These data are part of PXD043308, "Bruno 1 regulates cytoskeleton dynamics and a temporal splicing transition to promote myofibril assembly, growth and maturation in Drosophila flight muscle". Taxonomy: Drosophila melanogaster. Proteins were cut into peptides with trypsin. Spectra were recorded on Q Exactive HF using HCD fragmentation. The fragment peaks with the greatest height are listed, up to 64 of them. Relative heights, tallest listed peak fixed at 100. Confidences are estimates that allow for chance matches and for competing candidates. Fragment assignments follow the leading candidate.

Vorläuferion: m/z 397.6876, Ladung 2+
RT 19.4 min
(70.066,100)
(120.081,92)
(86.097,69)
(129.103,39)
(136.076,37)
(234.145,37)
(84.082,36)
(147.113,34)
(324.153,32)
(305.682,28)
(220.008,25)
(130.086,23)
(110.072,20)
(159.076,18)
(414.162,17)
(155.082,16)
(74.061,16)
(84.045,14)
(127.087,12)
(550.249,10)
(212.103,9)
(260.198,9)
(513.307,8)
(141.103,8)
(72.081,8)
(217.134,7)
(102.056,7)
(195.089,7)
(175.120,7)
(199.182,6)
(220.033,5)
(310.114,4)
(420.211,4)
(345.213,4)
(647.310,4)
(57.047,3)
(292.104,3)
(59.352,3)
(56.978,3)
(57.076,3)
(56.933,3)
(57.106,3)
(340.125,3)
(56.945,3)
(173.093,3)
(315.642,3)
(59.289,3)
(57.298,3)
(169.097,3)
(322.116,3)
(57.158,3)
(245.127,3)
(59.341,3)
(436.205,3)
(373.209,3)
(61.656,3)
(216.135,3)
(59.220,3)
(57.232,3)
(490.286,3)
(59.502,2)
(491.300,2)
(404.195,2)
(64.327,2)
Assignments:
- y1+ +K, 147.113
- y2+ +S, 234.145
- y4+ +SD, 436.205
- y5+ +N, 550.249
- y6++ +P, 324.153
- b2+ +FP, 245.127
- y1-H2O+, 129.103
- y1-NH3+, 130.086
- y2-H2O+, 216.135
- y6-NH3++, 315.642
- a2+, 217.134
- internal PN, 212.103
- internal PNSD, 414.162
- Imm-P, 70.066
- Imm-K-NH3, 84.082
- Imm-F, 120.081
ID: FPNSDSK [0.99]
PTMs: none; Formula: C34H51N9O13; Calculated monoisotopic mass: 793.3606 Da; Precursor mass error: +0.0 ppm; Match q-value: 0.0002; Source protein: Drosophila dodeca-satellite protein 1 (Dp1, Q9U982); Measured neutral mass: 793.361 Da; Stretches of unproven order: S4-D5